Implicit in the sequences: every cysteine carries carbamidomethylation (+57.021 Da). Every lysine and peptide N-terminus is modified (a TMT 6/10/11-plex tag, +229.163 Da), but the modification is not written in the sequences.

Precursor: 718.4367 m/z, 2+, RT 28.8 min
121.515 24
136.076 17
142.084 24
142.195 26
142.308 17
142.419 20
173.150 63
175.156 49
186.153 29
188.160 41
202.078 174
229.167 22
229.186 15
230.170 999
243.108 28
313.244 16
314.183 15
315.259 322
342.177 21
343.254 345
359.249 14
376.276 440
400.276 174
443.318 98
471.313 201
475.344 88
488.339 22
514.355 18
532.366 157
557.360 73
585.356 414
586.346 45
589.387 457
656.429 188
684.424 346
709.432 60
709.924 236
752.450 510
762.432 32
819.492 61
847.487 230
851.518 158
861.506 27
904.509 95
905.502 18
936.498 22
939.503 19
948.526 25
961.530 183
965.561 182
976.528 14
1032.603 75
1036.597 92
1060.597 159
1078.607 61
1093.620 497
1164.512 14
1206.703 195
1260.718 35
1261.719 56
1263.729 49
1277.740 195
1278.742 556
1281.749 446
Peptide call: IGANVYGGVK
Probability: 0.99
Modified residues: only the fixed ones
Chemical formula: C60[13C]8H112N14[15N]2O17
Calculated monoisotopic mass: 1434.8600 Da
Precursor mass error: -0.8 ppm
Backbone bonds with an ion: 9 of 9
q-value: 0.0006
From protein: PorT family protein (EU348_13540, A0A411DPB4)
Position in protein: 267-276
Neutral mass: 1434.859 Da
Residues whose order the peaks leave open: none
Peak annotations:
121.515 24 unassigned
136.076 17 Imm-Y
142.084 24 unassigned
142.195 26 unassigned
142.308 17 unassigned
142.419 20 unassigned
173.150 63 unassigned
175.156 49 unassigned
186.153 29 unassigned
188.160 41 unassigned
202.078 174 unassigned
229.167 22 unassigned
229.186 15 unassigned
230.170 999 cleaved tag
243.108 28 internal GAN
313.244 16 unassigned
314.183 15 unassigned
315.259 322 a1
342.177 21 internal GANV
343.254 345 b1
359.249 14 y1-NH3
376.276 440 y1
400.276 174 b2
443.318 98 a3
471.313 201 b3
475.344 88 y2
488.339 22 unassigned
514.355 18 y3-H2O
532.366 157 y3
557.360 73 a4
585.356 414 b4
586.346 45 unassigned
589.387 457 y4
656.429 188 a5
684.424 346 b5
709.432 60 precursor-H2O++
709.924 236 precursor-NH3++
752.450 510 y5
762.432 32 unassigned
819.492 61 a6
847.487 230 b6
851.518 158 y6
861.506 27 unassigned
904.509 95 b7
905.502 18 unassigned
936.498 22 unassigned
939.503 19 unassigned
948.526 25 y7-NH3
961.530 183 b8
965.561 182 y7
976.528 14 unassigned
1032.603 75 a9
1036.597 92 y8
1060.597 159 b9
1078.607 61 unassigned
1093.620 497 y9
1164.512 14 unassigned
1206.703 195 unassigned
1260.718 35 unassigned
1261.719 56 unassigned
1263.729 49 unassigned
1277.740 195 unassigned
1278.742 556 unassigned
1281.749 446 unassigned

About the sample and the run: Species sampled: Chryseobacterium sp. P567. Experimental condition: strain: WX1; material: cells; time: 24 h; medium: doxycycline degradation medium. For digestion, trypsin was used. Fragmentation: HCD; instrument: Orbitrap Exploris 480.